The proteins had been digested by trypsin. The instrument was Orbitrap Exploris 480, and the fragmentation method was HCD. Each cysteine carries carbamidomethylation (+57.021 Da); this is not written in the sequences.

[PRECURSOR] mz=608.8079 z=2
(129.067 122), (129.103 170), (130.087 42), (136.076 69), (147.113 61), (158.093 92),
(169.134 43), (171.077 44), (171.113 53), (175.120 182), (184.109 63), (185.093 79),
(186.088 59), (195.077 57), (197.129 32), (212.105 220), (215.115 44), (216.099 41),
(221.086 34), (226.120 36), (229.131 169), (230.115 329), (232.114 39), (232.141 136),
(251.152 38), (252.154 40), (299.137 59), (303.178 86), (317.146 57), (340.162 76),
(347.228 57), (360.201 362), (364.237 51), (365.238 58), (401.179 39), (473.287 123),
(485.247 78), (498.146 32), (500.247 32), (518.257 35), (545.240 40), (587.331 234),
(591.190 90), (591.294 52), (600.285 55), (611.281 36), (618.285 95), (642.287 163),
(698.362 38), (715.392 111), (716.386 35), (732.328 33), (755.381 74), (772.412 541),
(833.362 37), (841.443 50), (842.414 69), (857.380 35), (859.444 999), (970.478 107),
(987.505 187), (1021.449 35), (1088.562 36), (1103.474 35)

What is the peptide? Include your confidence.
#1 GATQSGQNLGAGR, probability 99%

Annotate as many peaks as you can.
y9+	859.444
y8+	772.412
y4+	360.201
b3+	230.115
y6+	587.331
b3-H2O+	212.105
y10+	987.505
y1+	175.120
y2+	232.141
y5+	473.287
b2+	129.067
y7+	715.392
y10-NH3+	970.478
y1-NH3+	158.093
y3+	303.178
y10-H2O++	485.247
b4-H2O+	340.162
y8-NH3+	755.381
y9-NH3+	842.414
int(GQ)	186.088
int(TQS-H2O)	299.137
int(TQS)	317.146
int(LG)	171.113
y2-NH3+	215.115
int(QS)	216.099
int(QSGQ)	401.179
y7-NH3+	698.362
y11+	1088.562

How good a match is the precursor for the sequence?
The calculated value is m/z 608.8051, and the resulting error is +4.6 ppm.

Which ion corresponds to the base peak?
The identity of the m/z 859.444 peak is y9+: the last 9 residues (SGQNLGAGR), charge 1+.